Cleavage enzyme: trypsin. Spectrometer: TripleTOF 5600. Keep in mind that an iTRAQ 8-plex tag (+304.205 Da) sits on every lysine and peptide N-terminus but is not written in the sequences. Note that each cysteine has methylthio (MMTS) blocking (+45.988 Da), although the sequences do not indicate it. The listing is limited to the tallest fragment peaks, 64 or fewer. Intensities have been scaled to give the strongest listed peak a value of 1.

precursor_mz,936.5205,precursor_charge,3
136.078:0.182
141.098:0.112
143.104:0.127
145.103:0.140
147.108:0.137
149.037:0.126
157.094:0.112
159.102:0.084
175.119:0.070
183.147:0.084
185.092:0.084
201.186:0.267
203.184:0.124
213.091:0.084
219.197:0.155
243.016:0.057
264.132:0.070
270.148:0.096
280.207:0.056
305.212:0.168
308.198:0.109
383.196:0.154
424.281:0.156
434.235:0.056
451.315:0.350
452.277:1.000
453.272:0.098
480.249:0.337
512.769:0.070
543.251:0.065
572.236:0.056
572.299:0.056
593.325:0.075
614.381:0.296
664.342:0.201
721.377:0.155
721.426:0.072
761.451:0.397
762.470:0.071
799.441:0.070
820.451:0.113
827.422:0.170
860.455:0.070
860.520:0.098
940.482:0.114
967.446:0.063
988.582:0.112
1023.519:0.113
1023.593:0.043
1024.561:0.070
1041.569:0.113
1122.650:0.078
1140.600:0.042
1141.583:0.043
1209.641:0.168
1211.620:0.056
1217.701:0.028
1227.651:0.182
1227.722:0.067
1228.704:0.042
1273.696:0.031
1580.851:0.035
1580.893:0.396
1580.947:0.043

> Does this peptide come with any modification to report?
No.

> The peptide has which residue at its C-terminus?
Lysine, K.

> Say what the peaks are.
451.32 -> y1 +K; 614.38 -> y2 +Y; 761.45 -> y3 +F; 860.52 -> y4 +V; 988.58 -> y5 +Q; 1273.70 -> y8 +GDL; 1580.89 -> y11 +PPI; 452.28 -> b1 +F; 827.42 -> b4 +PDY; 1041.57 -> b6 +LT; 1227.65 -> b8 +VS; 1209.64 -> b8-H2O; 424.28 -> a1; 185.09 -> SP internal; 308.20 -> PPI internal; 593.33 -> PPIGDL internal; 136.08 -> Y immonium; 305.21 -> intact tag

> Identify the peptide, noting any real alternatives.
1. FPDYLTVSPPIGDLQVFYK [99%]

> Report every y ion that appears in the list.
y1, y2, y3, y4, y5, y8 and y11.

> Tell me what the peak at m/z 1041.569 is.
Identity of m/z 1041.569: b6 - the first 6 residues (FPDYLT), charge 1+.